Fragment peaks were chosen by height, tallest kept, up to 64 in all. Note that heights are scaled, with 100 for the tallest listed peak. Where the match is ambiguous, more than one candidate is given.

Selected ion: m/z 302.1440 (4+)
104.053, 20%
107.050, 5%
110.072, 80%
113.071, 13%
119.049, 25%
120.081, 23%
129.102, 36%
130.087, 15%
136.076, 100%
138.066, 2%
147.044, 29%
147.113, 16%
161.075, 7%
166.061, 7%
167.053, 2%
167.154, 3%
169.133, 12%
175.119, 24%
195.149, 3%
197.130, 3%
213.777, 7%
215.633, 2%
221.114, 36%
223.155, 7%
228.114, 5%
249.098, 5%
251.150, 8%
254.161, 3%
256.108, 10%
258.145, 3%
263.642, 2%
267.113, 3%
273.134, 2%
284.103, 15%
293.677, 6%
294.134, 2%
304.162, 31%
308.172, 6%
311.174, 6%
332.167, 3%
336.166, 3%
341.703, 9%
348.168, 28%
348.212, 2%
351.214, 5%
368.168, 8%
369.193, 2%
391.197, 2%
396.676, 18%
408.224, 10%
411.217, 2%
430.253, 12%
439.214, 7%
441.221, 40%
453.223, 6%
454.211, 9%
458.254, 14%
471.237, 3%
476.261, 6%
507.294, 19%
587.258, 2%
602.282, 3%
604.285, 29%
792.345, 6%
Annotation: y1 (175.119); y2 (304.162); y3 (441.221); y3(2+) (221.114); y4 (604.285); y5(2+) (368.168); y6 (792.345); y6(2+) (396.676); y7(2+) (453.223); y8(3+) (348.168); b4 (471.237); b5 (602.282); y4-NH3 (587.258); y4-NH3(2+) (294.134); a2 (273.134); internal-HL-CO (223.155); internal-HL (251.150); internal-HLG (308.172); internal-HLGM (439.214); immonium M (104.053); immonium H (110.072); immonium Y (136.076)
Top candidate: YHLGMYHER - confident
Modifications: none
Matched intensity: 56%
Bond coverage: 8 of 8
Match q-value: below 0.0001
Species: Mus musculus
Residues the ladder does not order: none

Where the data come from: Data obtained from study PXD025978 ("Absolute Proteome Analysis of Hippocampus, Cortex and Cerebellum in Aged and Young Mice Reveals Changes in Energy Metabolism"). Sample origin: Mus musculus. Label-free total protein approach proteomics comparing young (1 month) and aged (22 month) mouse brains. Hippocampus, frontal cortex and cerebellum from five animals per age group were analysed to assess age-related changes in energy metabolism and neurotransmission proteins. Recorded for this sample: strain: C57BL/10J; extract: SDS lysate, MED FASP LysC and trypsin digest. Digestion was done with trypsin. Fragmentation was carried out by HCD, with Q Exactive HF as the instrument.